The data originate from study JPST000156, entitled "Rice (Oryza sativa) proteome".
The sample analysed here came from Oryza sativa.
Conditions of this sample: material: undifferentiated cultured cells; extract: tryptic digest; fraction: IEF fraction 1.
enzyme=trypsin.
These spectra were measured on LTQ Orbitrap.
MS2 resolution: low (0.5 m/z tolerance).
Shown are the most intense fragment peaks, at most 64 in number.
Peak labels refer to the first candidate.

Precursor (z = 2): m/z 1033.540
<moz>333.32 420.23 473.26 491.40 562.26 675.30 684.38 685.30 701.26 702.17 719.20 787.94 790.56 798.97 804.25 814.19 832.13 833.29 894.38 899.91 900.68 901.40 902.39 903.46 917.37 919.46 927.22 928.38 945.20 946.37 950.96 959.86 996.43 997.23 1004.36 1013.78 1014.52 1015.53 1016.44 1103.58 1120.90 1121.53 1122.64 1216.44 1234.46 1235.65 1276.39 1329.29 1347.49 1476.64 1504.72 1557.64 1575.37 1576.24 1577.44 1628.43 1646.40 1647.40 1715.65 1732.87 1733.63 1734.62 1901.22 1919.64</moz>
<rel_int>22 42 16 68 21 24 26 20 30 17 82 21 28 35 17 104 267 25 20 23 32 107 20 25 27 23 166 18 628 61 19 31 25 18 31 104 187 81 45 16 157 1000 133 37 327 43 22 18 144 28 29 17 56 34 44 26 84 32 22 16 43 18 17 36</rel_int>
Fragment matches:
- 675.30: y6
- 1121.53: y10
- 1234.46: y11 +L
- 1347.49: y12 +I
- 1577.44: y14 +TE
- 903.46: y16++ +VE
- 719.20: b6
- 832.13: b7 +I
- 945.20: b8 +L
- 1276.39: b11 +SPF
- 1504.72: b13 +DL
- 1646.40: b15 +AA
- 1733.63: b16 +S
- 1919.64: b17 +W
- 1216.44: y11-H2O
- 701.26: b6-H2O
- 814.19: b7-H2O
- 927.22: b8-H2O
- 1014.52: b9-H2O
- 1557.64: b14-H2O
- 1628.43: b15-H2O
- 1715.65: b16-H2O
- 917.37: a8
- 1004.36: a9
- 702.17: b6-H2O iso1
- 833.29: b7 iso1
- 928.38: b8-H2O iso1
- 946.37: b8 iso1
- 1015.53: b9-H2O iso1
- 1122.64: y10 iso1
- 1235.65: y11 iso1
- 1647.40: b15 iso1
- 1734.62: b16 iso1
Match: IFVETEILSPFDLAASWK [very high]
Mods: none
Formula: C99H148N20O28
Calculated mass: 2065.0772 Da
Cleavages seen: 11 of 17
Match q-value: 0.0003
Order not fixed by the main ion series: I1-F2, V3-E4, T5-E6, S9-F11